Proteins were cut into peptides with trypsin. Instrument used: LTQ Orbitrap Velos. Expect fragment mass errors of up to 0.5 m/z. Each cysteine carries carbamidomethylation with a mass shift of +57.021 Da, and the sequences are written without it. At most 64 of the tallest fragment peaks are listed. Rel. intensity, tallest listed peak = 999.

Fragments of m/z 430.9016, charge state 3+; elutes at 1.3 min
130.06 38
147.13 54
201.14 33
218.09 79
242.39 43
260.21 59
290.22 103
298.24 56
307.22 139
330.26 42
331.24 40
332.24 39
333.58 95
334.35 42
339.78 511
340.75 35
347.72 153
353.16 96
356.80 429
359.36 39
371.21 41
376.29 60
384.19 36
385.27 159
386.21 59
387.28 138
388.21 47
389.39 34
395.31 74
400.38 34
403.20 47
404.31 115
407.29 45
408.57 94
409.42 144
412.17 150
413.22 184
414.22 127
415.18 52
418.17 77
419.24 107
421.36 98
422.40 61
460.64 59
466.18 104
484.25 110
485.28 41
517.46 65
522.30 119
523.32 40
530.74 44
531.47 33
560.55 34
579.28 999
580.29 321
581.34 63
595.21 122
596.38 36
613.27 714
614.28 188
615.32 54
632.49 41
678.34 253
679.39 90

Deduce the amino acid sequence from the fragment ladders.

Precursor m/z 430.9016, charge 3+, neutral mass 1289.683 Da.

y series read C-terminus first; origin at water plus a proton (19.018):
y1 147.13: +128.11 = K/Q
y2 260.21: +113.08 = L/I
y3 407.29: +147.08 = F
y4 522.30: +115.01 = D
y5 579.28: +56.98 = G
y6 678.34: +99.06 = V
Delta mass, final y ion to intact peptide (MH+): 612.35 = residues left unassigned

b series (read from the N-terminus; start 1.007, a proton):
b 371.21: +370.20 = residues left unassigned
b 484.25: +113.04 = L/I
b 613.27: +129.02 = E

Together the steps give {370.20}LEVGDFL(K/Q), with each open stretch written as its mass. Each L may be isoleucine.

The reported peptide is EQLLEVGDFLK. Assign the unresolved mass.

EQL accounts for the 370.20 gap (calc. 370.185).
Total: 1289.687 Da calculated, 1289.683 Da from the precursor.

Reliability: 0.99
Peak annotations:
579.28: y5
613.27: b5
339.78: y6++
356.80: b6++
580.29: y5 isotope
678.34: y6
614.28: b5 isotope
385.27: b7++
347.72: b6-H2O++
307.22: b5++
522.30: y4
404.31: y7++
484.25: b4
466.18: b4-H2O
290.22: y5++
353.16: b3-H2O
679.39: y6 isotope
517.46: y9++
260.21: y2
147.13: y1
407.29: y3
371.21: b3
485.28: b4 isotope
523.32: y4 isotope